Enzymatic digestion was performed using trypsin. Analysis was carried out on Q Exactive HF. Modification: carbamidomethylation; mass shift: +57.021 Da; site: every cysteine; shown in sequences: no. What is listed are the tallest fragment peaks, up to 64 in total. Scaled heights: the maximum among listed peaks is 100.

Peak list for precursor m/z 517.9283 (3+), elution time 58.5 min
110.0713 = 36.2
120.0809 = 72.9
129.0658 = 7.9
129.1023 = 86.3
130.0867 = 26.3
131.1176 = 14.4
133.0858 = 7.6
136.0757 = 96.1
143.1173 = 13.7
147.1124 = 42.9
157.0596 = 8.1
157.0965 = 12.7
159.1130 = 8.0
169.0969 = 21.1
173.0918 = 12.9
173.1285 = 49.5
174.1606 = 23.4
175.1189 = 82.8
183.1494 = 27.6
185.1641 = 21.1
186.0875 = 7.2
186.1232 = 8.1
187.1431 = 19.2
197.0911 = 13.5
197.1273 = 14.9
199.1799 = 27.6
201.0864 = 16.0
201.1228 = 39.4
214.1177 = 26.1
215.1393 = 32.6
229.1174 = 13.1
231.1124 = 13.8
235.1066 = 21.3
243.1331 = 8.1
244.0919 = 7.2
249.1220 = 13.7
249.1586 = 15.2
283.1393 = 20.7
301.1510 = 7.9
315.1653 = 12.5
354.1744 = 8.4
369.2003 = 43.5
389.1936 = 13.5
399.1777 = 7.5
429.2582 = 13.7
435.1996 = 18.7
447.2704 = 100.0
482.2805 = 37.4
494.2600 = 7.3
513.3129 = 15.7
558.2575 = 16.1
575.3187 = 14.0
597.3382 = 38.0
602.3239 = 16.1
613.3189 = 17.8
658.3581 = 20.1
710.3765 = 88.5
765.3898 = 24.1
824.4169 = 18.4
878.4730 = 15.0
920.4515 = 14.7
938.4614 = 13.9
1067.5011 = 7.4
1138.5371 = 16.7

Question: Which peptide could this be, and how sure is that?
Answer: VNSLAENNPMLGHR
Probability: 99%
Alternative assignments: none

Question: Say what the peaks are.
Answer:
ion	m/z
immonium H	110.07
y1	175.12
a2	186.12
b2-NH3	197.09
b2	214.12
b3-H2O	283.14
b3	301.15
NSL internal	315.17
y3	369.20
y4	482.28
y5	613.32
y6	710.38
y7	824.42
y8	938.46
y9	1067.50
y10	1138.54

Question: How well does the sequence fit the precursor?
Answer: The m/z should be 517.9281 in theory, so the error is +0.5 ppm.

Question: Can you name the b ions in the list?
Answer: b2 and b3.

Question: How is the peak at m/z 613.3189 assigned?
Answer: The identity of the m/z 613.3189 peak is y5: the last 5 residues (MLGHR), charge 1+.